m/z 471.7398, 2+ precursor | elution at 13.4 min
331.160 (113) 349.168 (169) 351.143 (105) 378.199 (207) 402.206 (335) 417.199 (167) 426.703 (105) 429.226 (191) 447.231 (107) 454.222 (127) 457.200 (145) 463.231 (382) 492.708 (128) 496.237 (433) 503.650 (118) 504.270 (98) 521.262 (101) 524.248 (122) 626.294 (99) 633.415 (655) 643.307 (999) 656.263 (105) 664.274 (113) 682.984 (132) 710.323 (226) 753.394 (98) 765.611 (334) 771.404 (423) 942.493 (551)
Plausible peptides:
* GNKFFDSK, probability 98%
Mods: none; Formula: C43H63N11O13; Mass error: +4.6 ppm; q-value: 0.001
Peak labels:
331.160 (113) [y3-H2O+] 349.168 (169) [y3+] 351.143 (105) [?] 378.199 (207) [?] 402.206 (335) [?] 417.199 (167) [?] 426.703 (105) [?] 429.226 (191) [b4-H2O+] 447.231 (107) [b4+] 454.222 (127) [?] 457.200 (145) [?] 463.231 (382) [prec-NH3++] 492.708 (128) [?] 496.237 (433) [y4+] 503.650 (118) [?] 504.270 (98) [?] 521.262 (101) [?] 524.248 (122) [?] 626.294 (99) [?] 633.415 (655) [?] 643.307 (999) [y5+] 656.263 (105) [?] 664.274 (113) [?] 682.984 (132) [?] 710.323 (226) [?] 753.394 (98) [y6-H2O+] 765.611 (334) [?] 771.404 (423) [y6+] 942.493 (551) [?]

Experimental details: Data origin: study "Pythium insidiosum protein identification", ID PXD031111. Source organism: Pythium sp. PV So7. Proteolysis: trypsin. Source instrument: Bruker Daltonics micrOTOF series.